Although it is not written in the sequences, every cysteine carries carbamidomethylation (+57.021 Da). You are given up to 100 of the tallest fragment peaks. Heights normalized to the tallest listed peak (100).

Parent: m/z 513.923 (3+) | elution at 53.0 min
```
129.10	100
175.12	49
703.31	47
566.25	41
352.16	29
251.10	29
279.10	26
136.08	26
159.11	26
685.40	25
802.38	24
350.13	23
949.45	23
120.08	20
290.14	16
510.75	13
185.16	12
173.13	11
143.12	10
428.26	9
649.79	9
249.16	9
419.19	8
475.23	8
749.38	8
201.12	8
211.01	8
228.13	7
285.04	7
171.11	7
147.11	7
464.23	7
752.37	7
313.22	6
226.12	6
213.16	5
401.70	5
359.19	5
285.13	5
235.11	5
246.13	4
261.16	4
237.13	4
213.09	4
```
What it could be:
* LKDYAFVHFEDR (near certain, 99%)
PTMs: none
Monoisotopic mass: 1538.7518 Da
Matched intensity: 58%
Bonds covered: 9 of 11
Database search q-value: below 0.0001
Residues the ladder does not order: L1-K2, D3-Y4
Ion assignments: 120.08 = F immonium, 136.08 = Y immonium, 175.12 = y1, 235.11 = int(YA), 237.13 = int(VH), 251.10 = int(DY-CO), 279.10 = int(DY), 285.13 = int(HF), 290.14 = y2, 350.13 = int(DYA), 352.16 = y5 2+, 401.70 = y6 2+, 419.19 = y3, 475.23 = y7 2+, 510.75 = y8 2+, 566.25 = y4, 649.79 = y10 2+, 703.31 = y5, 802.38 = y6, 949.45 = y7

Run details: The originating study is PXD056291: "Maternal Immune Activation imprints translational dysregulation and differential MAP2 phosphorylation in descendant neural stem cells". Species: Mus musculus. The sample: material: neural stem cell line from fetal forebrain. For digestion, trypsin was used. The experiment used Q Exactive as its mass spectrometer.